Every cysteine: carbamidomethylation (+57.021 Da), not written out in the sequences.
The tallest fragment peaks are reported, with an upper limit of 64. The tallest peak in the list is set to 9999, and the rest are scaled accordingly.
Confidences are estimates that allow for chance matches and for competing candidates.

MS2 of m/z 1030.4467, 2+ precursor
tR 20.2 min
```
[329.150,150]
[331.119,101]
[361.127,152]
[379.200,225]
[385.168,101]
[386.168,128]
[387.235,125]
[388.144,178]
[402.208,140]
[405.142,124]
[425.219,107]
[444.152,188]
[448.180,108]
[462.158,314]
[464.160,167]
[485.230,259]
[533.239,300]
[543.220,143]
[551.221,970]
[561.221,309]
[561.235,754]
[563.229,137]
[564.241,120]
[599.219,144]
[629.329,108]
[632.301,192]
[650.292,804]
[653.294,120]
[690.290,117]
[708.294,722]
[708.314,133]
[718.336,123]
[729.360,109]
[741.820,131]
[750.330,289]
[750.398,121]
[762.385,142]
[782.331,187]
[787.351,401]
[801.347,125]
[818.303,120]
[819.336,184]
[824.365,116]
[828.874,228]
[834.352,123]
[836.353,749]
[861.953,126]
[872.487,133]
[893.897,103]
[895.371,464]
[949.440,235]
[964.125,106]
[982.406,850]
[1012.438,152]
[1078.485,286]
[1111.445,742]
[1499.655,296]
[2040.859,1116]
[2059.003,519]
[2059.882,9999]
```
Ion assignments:
551.221: y4
650.292: y5
895.371: y8
982.406: y9
1111.445: y10
1499.655: y13
750.330: y13++
893.897: y16++
405.142: b4
462.158: b5
561.235: b6
708.294: b7
836.353: b8
949.440: b9
1078.485: b10
741.820: y13-NH3++
444.152: b5-H2O
543.220: b6-H2O
690.290: b7-H2O
819.336: b8-NH3
533.239: a6
2059.882: parent
Assignment: GDTMGVFQLESGGMVDTCR (confident)
PTMs: only the fixed ones; Molecular formula: C83H134N24O31S3; Calculated monoisotopic mass: 2058.8809 Da; Error: -1.0 ppm; Explained intensity: 72%; Backbone bonds with an ion: 11 of 18; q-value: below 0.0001; Protein's organism: Akkermansia muciniphila; Precursor neutral mass: 2058.879 Da; Order not shown by the fragments: G1-T3, G12-M14, D16-R19

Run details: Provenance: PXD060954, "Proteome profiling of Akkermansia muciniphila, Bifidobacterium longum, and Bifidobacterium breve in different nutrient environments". Origin (species): Akkermansia muciniphila ATCC BAA-835. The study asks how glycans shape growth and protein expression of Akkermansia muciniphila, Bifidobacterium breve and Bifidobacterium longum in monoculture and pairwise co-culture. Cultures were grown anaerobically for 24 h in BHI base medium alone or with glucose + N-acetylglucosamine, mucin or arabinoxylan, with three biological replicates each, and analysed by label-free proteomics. Experimental condition: strain: ATCC BAA-835; treatment: monoculture; medium: BHI base medium; material: cell pellet; time: 24 h. The protein sample was treated with trypsin for digestion. Note that the instrument was timsTOF Pro.